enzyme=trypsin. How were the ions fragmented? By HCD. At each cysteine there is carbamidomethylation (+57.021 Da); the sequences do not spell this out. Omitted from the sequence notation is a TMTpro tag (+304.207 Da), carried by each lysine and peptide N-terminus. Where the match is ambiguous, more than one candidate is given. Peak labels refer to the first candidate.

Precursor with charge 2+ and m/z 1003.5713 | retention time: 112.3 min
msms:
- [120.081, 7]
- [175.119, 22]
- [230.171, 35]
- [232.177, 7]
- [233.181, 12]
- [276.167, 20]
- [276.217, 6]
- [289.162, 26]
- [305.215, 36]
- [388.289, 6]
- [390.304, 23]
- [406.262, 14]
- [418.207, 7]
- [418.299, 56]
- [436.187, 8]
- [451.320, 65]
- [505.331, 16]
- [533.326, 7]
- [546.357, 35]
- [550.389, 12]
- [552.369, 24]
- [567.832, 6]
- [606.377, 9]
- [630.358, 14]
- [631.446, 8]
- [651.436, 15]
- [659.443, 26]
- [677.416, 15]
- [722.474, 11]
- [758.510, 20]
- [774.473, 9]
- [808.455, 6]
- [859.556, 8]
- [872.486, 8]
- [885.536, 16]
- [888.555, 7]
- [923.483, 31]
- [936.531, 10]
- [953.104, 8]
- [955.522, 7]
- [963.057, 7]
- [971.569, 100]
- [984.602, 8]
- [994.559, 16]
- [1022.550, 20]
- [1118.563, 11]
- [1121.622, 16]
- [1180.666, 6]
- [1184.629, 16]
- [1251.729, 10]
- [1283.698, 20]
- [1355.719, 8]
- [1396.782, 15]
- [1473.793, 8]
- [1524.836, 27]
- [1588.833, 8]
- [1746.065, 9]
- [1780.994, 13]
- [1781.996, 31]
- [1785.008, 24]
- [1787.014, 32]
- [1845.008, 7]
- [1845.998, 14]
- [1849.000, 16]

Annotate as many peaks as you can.
y1 = 175.119; y2 = 289.162; cleaved tag = 305.215; a1 = 390.304; y3 = 418.207; b1 = 418.299; b2 = 546.357; y5 = 630.358; a3 = 631.446; b3 = 659.443; b4 = 758.510; b5 = 859.556; y7 = 872.486; y8-CH4SO = 955.522; p-CH4SO 2+ = 971.569; p-H2O 2+ = 994.559; y10-CH4SO = 1184.629; y11-CH4SO = 1283.698; y12-CH4SO = 1396.782; y13-CH4SO = 1524.836; y13 = 1588.833

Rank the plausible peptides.
IQIVTQM[+15.9949]LELVENR - 0.99

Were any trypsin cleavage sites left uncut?
The peptide contains none.

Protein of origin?
Inhibitor of growth protein 2 (ING2, Q9H160, Homo sapiens), residues 101 to 114.

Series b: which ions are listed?
b1, b2, b3, b4 and b5.